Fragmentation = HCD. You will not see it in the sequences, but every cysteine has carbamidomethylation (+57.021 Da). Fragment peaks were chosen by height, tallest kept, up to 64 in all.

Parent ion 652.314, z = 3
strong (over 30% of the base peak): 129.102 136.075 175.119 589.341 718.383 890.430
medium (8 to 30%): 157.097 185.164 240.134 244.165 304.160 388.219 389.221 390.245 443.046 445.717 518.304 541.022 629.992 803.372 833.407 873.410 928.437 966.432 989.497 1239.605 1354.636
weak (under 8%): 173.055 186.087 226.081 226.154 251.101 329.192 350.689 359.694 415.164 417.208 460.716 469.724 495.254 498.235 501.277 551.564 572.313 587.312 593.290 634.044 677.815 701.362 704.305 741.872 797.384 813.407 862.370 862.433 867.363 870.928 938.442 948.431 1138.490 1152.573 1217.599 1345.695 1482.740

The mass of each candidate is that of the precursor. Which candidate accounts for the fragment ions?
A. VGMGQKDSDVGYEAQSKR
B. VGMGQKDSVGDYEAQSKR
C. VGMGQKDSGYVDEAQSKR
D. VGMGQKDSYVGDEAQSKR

Candidate D, VGMGQKDSYVGDEAQSKR. b and y ions matched in the spectrum: 15 for A, 15 for B, 17 for C and 20 for D.

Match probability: 99%
Fragment ions:
129.10 → a2
136.08 → imm. Y
157.10 → b2
173.06 → GD internal
175.12 → y1
186.09 → GQ internal
251.10 → SY internal
350.69 → y6-H2O(2+)
359.69 → y6(2+)
390.25 → y3
417.21 → y7(2+)
445.72 → y8(2+)
495.25 → y9(2+)
501.28 → y4-NH3
518.30 → y4
572.31 → y5-NH3
589.34 → y5
677.82 → y12(2+)
701.36 → y6-NH3
718.38 → y6
797.38 → y14-NH3(2+)
803.37 → b8
833.41 → y7
873.41 → y8-NH3
890.43 → y8
928.44 → y17(2+)
938.44 → a9
948.43 → b9-H2O
966.43 → b9
989.50 → y9
1152.57 → y10
1239.61 → y11
1354.64 → y12